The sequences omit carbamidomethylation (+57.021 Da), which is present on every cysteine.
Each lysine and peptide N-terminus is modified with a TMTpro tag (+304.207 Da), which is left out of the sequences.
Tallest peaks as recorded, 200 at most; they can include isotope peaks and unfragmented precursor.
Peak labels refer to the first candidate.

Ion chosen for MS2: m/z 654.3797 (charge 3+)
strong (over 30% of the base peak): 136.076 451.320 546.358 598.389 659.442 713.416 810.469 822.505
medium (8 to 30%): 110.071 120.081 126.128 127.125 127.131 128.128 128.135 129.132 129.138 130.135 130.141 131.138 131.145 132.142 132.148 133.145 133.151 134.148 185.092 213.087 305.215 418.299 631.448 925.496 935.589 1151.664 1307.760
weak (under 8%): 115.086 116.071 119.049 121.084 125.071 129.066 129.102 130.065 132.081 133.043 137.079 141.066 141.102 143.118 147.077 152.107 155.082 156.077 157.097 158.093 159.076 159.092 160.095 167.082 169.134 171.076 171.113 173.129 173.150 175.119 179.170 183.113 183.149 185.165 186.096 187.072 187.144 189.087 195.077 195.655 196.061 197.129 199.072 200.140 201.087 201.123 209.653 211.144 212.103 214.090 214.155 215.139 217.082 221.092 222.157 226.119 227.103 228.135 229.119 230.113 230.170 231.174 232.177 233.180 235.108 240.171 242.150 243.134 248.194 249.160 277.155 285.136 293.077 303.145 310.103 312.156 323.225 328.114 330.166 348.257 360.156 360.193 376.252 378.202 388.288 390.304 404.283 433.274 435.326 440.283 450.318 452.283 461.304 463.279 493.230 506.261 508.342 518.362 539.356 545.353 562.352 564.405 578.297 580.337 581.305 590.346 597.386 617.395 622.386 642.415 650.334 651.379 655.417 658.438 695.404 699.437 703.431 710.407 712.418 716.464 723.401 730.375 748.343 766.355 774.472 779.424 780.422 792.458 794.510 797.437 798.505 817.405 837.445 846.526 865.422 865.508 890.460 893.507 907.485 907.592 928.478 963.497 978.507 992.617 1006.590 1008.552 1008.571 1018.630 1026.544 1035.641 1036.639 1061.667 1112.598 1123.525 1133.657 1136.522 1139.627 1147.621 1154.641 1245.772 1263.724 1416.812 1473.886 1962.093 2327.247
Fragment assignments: 451.32 [y1+], 598.39 [y2+], 713.42 [y3+], 810.47 [y4+], 925.50 [y5+], 1026.54 [y6+], 1139.63 [y7+], 418.30 [b1+], 546.36 [b2+], 659.44 [b3+], 822.51 [b4+], 935.59 [b5+], 1036.64 [b6+], 1151.66 [b7+], 695.40 [y3-H2O+], 792.46 [y4-H2O+], 907.49 [y5-H2O+], 642.42 [b3-NH3+], 1018.63 [b6-H2O+], 1133.66 [b7-H2O+], 390.30 [a1+], 518.36 [a2+], 631.45 [a3+], 794.51 [a4+], 907.59 [a5+], 185.09 [internal-DP-CO], 187.14 [internal-LT-CO], 189.09 [internal-TD-CO], 197.13 [internal-LT-H2O], 199.07 [internal-TD-H2O], 213.09 [internal-DP], 214.16 [internal-QI-CO], 215.14 [internal-LT], 217.08 [internal-TD], 242.15 [internal-QI], 249.16 [internal-IY-CO], 277.16 [internal-IY], 312.16 [internal-LTD-H2O], 328.11 [internal-DPD], 330.17 [internal-LTD], 360.16 [internal-PDF], 360.19 [internal-YLT-H2O], 378.20 [internal-YLT], 493.23 [internal-YLTD], 120.08 [imm F], 136.08 [imm Y], 305.22 [tag ion], 126.13 [tag reporter], 127.13 [tag reporter], 127.13 [tag reporter], 128.13 [tag reporter], 128.14 [tag reporter], 129.13 [tag reporter], 129.14 [tag reporter], 130.14 [tag reporter], 130.14 [tag reporter], 131.14 [tag reporter], 131.15 [tag reporter], 132.14 [tag reporter], 132.15 [tag reporter], 133.15 [tag reporter], 133.15 [tag reporter], 134.15 [tag reporter], 121.08 [imm F isotope], 137.08 [imm Y isotope], 186.10 [internal-DP-CO isotope], 214.09 [internal-DP isotope]
Putative peptide: IQIYLTDPDFK 0.99
Modified residues: only the fixed ones
Theoretical neutral mass: 1960.1167 Da
Precursor mass error: +0.3 ppm
Bonds covered: 10 of 10
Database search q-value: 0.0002
Precursor neutral mass: 1960.117 Da
Further peaks fit a co-eluting peptide: DDGSSVIWVTFK, charge 3, m/z 654.70; its peaks: 699.44 [y3+], 766.36 [b5+], 798.51 [y4+], 865.42 [b6+], 978.51 [b7+]

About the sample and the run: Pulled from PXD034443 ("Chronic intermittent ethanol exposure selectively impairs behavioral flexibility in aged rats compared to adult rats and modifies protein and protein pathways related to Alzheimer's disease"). The sample under study is from Rattus norvegicus. Digestion protease: trypsin. Tandem mass spectra were obtained on Q Exactive HF.